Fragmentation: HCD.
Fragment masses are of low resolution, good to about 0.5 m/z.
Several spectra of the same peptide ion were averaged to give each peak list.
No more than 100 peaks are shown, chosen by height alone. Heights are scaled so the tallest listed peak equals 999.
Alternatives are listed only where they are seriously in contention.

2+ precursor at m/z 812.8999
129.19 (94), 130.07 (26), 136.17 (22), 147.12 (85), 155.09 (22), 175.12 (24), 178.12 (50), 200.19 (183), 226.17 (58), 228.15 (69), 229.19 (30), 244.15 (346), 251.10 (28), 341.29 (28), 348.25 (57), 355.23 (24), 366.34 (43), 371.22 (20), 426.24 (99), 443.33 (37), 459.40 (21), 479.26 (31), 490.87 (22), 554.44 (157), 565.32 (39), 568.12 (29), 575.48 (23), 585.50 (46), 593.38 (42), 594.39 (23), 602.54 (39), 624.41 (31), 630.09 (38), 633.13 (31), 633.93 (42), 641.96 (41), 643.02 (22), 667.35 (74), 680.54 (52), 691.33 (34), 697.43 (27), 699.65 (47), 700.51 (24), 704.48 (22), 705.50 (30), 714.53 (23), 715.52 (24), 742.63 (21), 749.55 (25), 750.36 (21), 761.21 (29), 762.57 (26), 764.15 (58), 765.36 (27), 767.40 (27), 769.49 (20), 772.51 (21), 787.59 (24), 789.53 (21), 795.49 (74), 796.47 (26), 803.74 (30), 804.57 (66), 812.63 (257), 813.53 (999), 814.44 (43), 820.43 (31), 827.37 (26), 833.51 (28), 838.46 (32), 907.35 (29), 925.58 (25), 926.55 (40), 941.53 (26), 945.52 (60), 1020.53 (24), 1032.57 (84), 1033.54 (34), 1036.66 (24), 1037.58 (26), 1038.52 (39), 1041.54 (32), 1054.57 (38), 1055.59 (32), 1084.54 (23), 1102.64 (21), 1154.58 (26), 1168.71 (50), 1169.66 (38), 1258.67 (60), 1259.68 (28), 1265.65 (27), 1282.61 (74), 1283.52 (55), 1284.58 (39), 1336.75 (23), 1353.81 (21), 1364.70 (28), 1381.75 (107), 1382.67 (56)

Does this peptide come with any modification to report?
Modifications to report: none.

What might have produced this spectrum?
NILDHSSASENNVPK
Estimated confidence: confident, 99%

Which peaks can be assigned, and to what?
y2 = 244.15 | a2 = 200.19 | y5-NH3 = 554.44 | b13 = 1381.75 | y1-H2O = 129.19 | y1 = 147.12 | y10 = 1032.57 | b12 = 1282.61 | b2 = 228.15 | y9 = 945.52 | y2-H2O = 226.17 | b13 13C = 1382.67 | b12 13C = 1283.52 | b11 = 1168.71 | y13 2+ = 699.65 | y11 2+ = 585.50 | b5 = 593.38 | b12 2+ = 641.96 | a5 = 565.32 | b10 = 1054.57 | y10 13C = 1033.54 | b8 = 838.46 | b10 13C = 1055.59 | b8-H2O = 820.43 | b3 = 341.29 | b13-NH3 = 1364.70 | b7 = 767.40 | b12-NH3 = 1265.65 | b10-NH3 = 1037.58 | b7-H2O = 749.55 | b9 = 925.58 | b10-H2O = 1036.66 | y7 = 787.59 | b5-H2O = 575.48 | y7-H2O = 769.49